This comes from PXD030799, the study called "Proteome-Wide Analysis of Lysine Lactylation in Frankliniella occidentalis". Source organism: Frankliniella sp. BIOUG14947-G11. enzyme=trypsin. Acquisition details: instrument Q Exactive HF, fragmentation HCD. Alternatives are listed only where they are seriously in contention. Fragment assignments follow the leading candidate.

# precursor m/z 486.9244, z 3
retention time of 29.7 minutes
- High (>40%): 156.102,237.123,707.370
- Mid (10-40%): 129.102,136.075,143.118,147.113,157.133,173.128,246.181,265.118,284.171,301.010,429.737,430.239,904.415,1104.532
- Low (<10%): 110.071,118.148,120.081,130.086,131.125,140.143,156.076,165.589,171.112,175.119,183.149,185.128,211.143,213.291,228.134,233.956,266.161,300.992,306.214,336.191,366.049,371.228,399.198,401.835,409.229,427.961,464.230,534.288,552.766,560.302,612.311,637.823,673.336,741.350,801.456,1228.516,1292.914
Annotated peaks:
mz,ion
147.113,y1
284.171,y2
399.198,y3
612.311,y5
741.350,y6
904.415,y7
1104.532,y8
552.766,y8++
637.823,y10++
673.336,y11++
185.128,b2
129.102,y1-H2O
130.086,y1-NH3
266.161,y2-H2O
157.133,a2
371.228,int. GIK(lac)
534.288,int. GIK(lac)Y
110.071,imm. H
136.075,imm. Y
Match: LAGIK(lac)YENVDHK (0.90)
Modified residues: lactylation on K5 | Elemental formula: C65H103N17O21 | Monoisotopic mass: 1457.7514 Da